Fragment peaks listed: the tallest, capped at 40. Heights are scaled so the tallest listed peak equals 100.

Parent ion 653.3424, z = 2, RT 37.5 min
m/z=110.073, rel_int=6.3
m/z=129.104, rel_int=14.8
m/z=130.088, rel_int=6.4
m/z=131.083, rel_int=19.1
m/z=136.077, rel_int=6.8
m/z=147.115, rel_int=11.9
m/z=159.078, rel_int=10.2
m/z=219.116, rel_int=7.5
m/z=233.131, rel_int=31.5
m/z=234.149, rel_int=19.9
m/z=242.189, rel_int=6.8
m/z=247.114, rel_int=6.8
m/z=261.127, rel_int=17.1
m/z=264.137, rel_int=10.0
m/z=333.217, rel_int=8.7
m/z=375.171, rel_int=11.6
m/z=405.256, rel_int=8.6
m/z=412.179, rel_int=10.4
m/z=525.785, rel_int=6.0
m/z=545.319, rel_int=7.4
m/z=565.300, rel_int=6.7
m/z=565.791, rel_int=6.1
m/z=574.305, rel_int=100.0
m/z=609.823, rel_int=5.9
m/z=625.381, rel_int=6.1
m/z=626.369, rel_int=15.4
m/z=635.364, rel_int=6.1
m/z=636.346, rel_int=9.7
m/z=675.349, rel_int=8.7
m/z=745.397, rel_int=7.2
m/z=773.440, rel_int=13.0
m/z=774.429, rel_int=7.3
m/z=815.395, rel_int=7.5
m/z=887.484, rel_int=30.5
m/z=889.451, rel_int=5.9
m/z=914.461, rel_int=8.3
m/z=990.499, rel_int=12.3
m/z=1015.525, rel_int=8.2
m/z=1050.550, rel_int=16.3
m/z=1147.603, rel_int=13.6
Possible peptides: {"SAPYNFGHVVSK": "confident"}
Modifications: none; Molecular formula: C60H88N16O17; Calculated monoisotopic mass: 1304.6513 Da; Precursor mass error: +14.5 ppm; Intensity explained: 71%; Bonds covered: 9 of 11; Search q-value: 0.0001; Neutral mass: 1304.670 Da; Order not fixed by the main ion series: G7-V9
Fragment matches: 110.073 [H immonium]; 129.104 [y1-H2O]; 130.088 [y1-NH3]; 131.083 [a2]; 136.077 [Y immonium]; 147.115 [y1]; 159.078 [b2]; 233.131 [int PY-CO]; 234.149 [y2]; 261.127 [int PY]; 333.217 [y3]; 375.171 [int PYN]; 565.300 [y10-H2O^2]; 565.791 [y10-NH3^2]; 574.305 [y10^2]; 609.823 [y11^2]; 626.369 [y6]; 773.440 [y7]; 887.484 [y8]; 1050.550 [y9]; 1147.603 [y10]

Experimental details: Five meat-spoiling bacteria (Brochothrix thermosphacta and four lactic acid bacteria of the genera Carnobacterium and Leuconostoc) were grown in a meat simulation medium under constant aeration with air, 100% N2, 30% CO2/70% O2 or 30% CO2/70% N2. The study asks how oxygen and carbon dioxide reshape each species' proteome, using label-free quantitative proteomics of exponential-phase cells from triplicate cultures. The sample: material: bacterial cells; medium: meat simulation medium; time: exponential growth phase. Protease: trypsin. The measurements used Q Exactive HF-X as the mass spectrometer and HCD for fragmentation.